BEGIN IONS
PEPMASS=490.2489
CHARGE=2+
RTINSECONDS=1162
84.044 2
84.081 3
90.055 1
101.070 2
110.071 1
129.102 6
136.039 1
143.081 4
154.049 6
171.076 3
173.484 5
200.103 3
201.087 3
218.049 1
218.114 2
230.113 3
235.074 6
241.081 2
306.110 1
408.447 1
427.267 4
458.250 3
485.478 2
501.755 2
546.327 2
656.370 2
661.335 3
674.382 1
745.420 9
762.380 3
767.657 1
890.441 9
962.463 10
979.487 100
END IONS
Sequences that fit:
#1 SM[+15.9949]AQKVTQA (0.99)
Modified residues: oxidation on M2
Monoisotopic mass: 978.4804 Da
Share of listed intensity explained: 76%
Source protein: T cell receptor alpha variable 19 (TRAV19, A0A0A6YYK7)
Residues: 19-27
Protein's organism: Homo sapiens
Residues whose order the peaks leave open: S1-M2, K5-V6
Fragment ions:
84.04: Q-NH3 immonium
84.08: K-NH3 immonium
90.06: y1
101.07: Q immonium
171.08: b2-CH4SO
200.10: y2-H2O
201.09: y2-NH3
218.11: y2
235.07: b2
306.11: b3
458.25: parent-CH4SO^2+
546.33: y5
656.37: y6-H2O
661.34: b6
674.38: y6
745.42: y7
762.38: b7
890.44: b8
979.49: parent

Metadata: The analysed material came from Homo sapiens. Conditions of this sample: run type: fraction series; strain: SK-N-MC expressing HLA-A*02:01; material: cells; health: Ewing sarcoma; treatment: untreated; extract: HLA class I peptides (bb7.2 immunoprecipitation); fraction: 9. Protease digestion: not performed. The instrument used was Orbitrap Fusion.